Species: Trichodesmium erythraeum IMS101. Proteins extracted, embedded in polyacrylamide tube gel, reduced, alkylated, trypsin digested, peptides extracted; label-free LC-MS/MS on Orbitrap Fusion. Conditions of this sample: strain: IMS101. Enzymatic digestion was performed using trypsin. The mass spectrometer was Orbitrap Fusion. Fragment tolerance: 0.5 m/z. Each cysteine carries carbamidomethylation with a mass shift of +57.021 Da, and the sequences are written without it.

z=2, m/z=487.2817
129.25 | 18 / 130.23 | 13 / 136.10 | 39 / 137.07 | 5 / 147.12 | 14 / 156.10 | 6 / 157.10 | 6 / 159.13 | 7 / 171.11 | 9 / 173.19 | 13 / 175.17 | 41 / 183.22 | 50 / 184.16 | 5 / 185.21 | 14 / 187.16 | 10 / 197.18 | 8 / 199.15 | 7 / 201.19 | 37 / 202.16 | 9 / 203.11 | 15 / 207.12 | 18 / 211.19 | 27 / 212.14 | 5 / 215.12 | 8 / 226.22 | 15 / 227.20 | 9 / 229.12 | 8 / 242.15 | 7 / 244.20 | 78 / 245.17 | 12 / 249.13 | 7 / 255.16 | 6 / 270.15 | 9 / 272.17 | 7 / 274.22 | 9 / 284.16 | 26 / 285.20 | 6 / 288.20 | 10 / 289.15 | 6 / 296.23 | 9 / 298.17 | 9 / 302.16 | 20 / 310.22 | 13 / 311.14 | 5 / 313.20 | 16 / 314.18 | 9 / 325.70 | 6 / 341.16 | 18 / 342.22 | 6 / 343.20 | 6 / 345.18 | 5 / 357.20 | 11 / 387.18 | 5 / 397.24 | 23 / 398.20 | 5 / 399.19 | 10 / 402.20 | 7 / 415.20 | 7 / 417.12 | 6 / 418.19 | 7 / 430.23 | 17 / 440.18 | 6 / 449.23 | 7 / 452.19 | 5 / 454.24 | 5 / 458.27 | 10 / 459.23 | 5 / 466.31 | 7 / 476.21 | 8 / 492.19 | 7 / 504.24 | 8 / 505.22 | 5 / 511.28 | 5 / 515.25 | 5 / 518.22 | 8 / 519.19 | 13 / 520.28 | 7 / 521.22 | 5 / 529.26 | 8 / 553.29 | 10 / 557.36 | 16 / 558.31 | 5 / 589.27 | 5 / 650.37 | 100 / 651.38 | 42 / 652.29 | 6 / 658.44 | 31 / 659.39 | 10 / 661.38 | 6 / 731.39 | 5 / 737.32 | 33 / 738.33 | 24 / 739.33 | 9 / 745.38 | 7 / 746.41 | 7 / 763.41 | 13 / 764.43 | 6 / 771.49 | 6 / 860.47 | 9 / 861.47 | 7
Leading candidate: DSITVTIPK
Est. probability: 99%
Could also be: n/a
Explained intensity: 22%
Bond coverage: 7 of 8
Assigned peaks: y1+ (147.12) | a2+ (175.17) | b2+ (203.11) | y2-H2O+ (226.22) | y2+ (244.20) | a3+ (288.20) | b3-H2O+ (298.17) | y3+ (357.20) | b4-H2O+ (399.19) | y4+ (458.27) | y5+ (557.36) | y5+ isotope (558.31) | y6+ (658.44) | y6+ isotope (659.39) | y7+ (771.49)